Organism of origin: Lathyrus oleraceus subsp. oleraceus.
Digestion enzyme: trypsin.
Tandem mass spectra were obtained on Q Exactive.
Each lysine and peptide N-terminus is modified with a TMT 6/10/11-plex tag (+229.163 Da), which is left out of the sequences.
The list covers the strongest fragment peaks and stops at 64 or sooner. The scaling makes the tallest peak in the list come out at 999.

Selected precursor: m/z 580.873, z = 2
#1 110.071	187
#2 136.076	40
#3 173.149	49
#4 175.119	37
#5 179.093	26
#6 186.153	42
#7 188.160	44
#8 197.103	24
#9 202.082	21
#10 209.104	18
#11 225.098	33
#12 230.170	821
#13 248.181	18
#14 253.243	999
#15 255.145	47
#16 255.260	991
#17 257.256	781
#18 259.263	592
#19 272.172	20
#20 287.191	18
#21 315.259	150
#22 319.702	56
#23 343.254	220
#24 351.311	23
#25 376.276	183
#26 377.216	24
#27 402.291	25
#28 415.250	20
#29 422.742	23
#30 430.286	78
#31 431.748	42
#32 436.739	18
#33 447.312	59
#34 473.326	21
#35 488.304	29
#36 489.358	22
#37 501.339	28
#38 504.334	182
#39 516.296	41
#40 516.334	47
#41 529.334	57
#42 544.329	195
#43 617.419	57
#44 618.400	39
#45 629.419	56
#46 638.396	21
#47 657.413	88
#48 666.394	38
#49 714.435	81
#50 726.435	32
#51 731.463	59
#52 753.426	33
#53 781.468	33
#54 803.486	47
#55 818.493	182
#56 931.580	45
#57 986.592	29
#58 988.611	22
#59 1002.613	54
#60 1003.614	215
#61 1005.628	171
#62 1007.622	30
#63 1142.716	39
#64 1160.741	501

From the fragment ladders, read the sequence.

For the precursor at m/z 580.873 in charge state 2+, the neutral mass is 1159.731 Da.

Reading the y ions from the C-terminus, with water plus a proton (19.018) as the start:
y1 376.276: +357.258 = K(+229.16)
y2 447.312: +71.036 = A
y3 504.334: +57.022 = G
y4 617.419: +113.085 = L/I
y5 731.463: +114.044 = N
y6 818.493: +87.030 = S
Between the last y ion and the whole peptide (MH+): 342.25 = L/I with the terminal +229.16

b series, N-terminal end first, starting from the mass of a proton (1.007):
b1 343.254: +342.247 = L/I with the terminal +229.16
b2 430.286: +87.032 = S
b3 544.329: +114.043 = N
b4 657.413: +113.084 = L/I
b5 714.435: +57.022 = G
Whole peptide (MH+, less water) minus the last b ion: 428.29 = perhaps A + K(+229.16) (order unknown)

Spectrum assigned to LSNLGAK (calc. 1159.733 Da). Note that the steps do not separate L from I.

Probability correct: 0.99
Fragment ions:
230.17  intact tag
315.26  a1
343.25  b1
376.28  y1
402.29  a2
430.29  b2
447.31  y2
504.33  y3
516.33  a3
544.33  b3
617.42  y4
629.42  a4
657.41  b4
714.44  b5
731.46  y5
818.49  y6
1160.74  parent
Apparently also in the isolation window: LWHSHAYEIK (3+), giving y2 489.36, b2 529.33, y3 618.40, b3 666.39, b4 753.43, y4 781.47